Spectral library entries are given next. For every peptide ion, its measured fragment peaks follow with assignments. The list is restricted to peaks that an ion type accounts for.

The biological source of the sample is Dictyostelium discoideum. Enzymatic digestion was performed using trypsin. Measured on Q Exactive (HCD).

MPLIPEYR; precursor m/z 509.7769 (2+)
84.0453 : 4 E-18 immonium
86.0973 : 80 L/I immonium
102.0555 : 4 E immonium
104.0536 : 68 M immonium
112.0872 : 5 R-17 immonium
136.0758 : 16 Y immonium
175.1198 : 32 y1
183.1501 : 41 internal PL-28
199.1078 : 4 internal PE-28
201.1062 : 14 a2
211.1449 : 60 internal PL
227.1042 : 5 internal PE
229.1026 : 5 b2
282.6431 : 4 y4^2
321.1586 : 5 y2-17
324.2284 : 10 internal PLI
338.1822 : 44 y2
342.1858 : 48 b3
444.2551 : 10 y7^2
547.2516 : 14 y4-17
564.2786 : 100 y4
677.3623 : 28 y5
790.4473 : 27 y6
887.4990 : 31 y7
Estimated confidence: almost certain

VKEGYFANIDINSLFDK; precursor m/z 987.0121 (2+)
136.0762 : 37 Y immonium
147.1133 : 50 y1
228.1713 : 48 b2
244.1312 : 12 y2-18
262.1411 : 69 y2
315.1679 : 26 internal KEG
343.1616 : 56 internal NID
350.1357 : 13 internal EGY
357.2132 : 46 b3
409.2107 : 100 y3
478.2304 : 13 internal KEGY
522.2950 : 15 y4
549.3058 : 14 a5
577.2956 : 26 b5
609.3268 : 37 y5
723.3644 : 67 y6
795.3975 : 32 b7
836.4541 : 52 y7
909.4494 : 25 b8
937.4743 : 27 y16^2
937.9708 : 37 y16^2 iso1
951.4835 : 81 y8
1022.5403 : 21 b9
1064.5637 : 24 y9
1065.5703 : 29 y9 iso1
1137.5592 : 33 b10
1178.6158 : 58 y10
1249.6444 : 62 y11
1250.6556 : 85 b11
1396.7305 : 71 y12
1564.8217 : 12 b14
1616.8105 : 36 y14
1745.8198 : 34 y15
Estimated confidence: almost certain